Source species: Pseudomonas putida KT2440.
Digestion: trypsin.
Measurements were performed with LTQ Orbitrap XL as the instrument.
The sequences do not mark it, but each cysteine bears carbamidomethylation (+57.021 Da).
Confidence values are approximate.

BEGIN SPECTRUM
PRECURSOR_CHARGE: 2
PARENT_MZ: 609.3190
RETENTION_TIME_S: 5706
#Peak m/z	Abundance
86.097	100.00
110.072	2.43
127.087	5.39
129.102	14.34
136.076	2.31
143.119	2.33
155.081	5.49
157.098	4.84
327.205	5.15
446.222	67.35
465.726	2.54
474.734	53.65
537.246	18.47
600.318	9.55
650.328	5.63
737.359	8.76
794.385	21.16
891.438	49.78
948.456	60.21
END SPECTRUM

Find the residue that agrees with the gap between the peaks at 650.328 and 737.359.
Here the gap is 87.031, a match for serine (S) with its residue mass of 87.032.

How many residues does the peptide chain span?
Its length is 12 residues.

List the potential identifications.
VGIGPGSICTTR
Certainty: high

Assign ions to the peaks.
86.097 -> Imm-L/I; 127.087 -> int GP-CO; 129.102 -> a2; 155.081 -> int GP; 157.098 -> b2; 327.205 -> b4; 446.222 -> y8(2+); 465.726 -> y9-H2O(2+); 474.734 -> y9(2+); 537.246 -> y4; 600.318 -> precursor-H2O(2+); 650.328 -> y5; 737.359 -> y6; 794.385 -> y7; 891.438 -> y8; 948.456 -> y9

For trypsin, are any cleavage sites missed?
No.

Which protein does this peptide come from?
Inosine-5'-monophosphate dehydrogenase (guaB, Q88P22), residues 296 to 307.

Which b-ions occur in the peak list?
b2 and b4.